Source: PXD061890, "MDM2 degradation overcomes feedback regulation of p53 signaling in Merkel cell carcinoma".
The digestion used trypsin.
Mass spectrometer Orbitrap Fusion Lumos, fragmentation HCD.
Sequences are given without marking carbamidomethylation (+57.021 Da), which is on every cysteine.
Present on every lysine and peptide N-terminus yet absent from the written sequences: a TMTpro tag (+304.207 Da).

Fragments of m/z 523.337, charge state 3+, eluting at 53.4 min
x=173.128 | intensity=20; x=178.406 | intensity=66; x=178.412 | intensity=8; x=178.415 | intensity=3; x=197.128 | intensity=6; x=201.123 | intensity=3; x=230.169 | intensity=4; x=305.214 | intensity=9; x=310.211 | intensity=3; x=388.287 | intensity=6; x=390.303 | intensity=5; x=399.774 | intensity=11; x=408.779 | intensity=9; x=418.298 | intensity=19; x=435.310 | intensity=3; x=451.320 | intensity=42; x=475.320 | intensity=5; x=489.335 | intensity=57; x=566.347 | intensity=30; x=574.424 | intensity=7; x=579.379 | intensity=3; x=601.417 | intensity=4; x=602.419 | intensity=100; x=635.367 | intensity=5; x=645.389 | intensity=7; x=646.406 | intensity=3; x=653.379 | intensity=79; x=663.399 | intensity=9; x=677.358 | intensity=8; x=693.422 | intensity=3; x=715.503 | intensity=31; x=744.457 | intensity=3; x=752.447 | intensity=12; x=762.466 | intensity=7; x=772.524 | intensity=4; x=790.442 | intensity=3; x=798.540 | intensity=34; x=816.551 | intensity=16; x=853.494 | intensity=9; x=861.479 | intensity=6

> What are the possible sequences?
1. IALITVSDK | confident

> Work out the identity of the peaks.
451.320 is y1, 566.347 is y2, 653.379 is y3, 752.447 is y4, 853.494 is y5, 418.298 is b1, 489.335 is b2, 602.419 is b3, 715.503 is b4, 816.551 is b5, 635.367 is y3-H2O, 798.540 is b5-H2O, 390.303 is a1, 574.424 is a3, 173.128 is int(TV-CO), 201.123 is int(TV), 305.214 is whole tag

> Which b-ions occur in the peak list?
b1, b2, b3, b4 and b5.

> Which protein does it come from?
Protocadherin-9 (PCDH9, Q9HC56), residues 383 to 391.

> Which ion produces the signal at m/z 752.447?
The ion y4 gives the peak at m/z 752.447; it corresponds to the last 4 residues (VSDK), charge 1+.

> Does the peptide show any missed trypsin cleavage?
None were missed.